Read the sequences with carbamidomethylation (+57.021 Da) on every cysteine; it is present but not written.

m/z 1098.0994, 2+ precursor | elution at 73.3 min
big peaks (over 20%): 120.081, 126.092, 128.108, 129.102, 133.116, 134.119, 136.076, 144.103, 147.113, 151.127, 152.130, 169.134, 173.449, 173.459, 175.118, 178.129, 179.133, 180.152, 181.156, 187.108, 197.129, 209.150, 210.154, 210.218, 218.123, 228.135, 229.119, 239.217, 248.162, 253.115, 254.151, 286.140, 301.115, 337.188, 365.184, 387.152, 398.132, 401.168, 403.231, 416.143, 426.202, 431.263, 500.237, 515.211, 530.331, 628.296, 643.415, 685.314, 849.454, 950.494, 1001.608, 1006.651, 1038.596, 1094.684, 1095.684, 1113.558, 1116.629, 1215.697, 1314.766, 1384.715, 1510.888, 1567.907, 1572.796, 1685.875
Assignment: GDIDVQGPVVVDTSAVIVGNIK (prob. 99%)
Modified residues: none; Formula: C96H163N25O33; Theoretical neutral mass: 2194.1845 Da; Precursor neutral mass: 2194.184 Da; Residues the ladder does not order: G1-I3, P8-V9, T13-V16, G19-I21
Fragment matches: 147.113: y(1) +K, 431.263: y(4) +GNI, 530.331: y(5) +V, 643.415: y(6) +I, 1001.608: y(10), 1116.629: y(11) +D, 1215.697: y(12) +V, 1314.766: y(13) +V, 1510.888: y(15) +PV, 1567.907: y(16) +G, 286.140: b(3) +GDI, 401.168: b(4) +D, 500.237: b(5) +V, 628.296: b(6) +Q, 685.314: b(7) +G, 129.102: y(1)-18, 254.151: internal GPV

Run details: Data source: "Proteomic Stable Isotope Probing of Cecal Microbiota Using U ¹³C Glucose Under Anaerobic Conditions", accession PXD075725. Sample details: organism: mouse cecal microbiota; treatment: 100% U-13C glucose labelling; medium: deoxygenated M9 medium with 0.3 g/L sodium thioglycolate; setting: anaerobic incubation. For digestion, trypsin was used. Acquired on Orbitrap Fusion Lumos with HCD.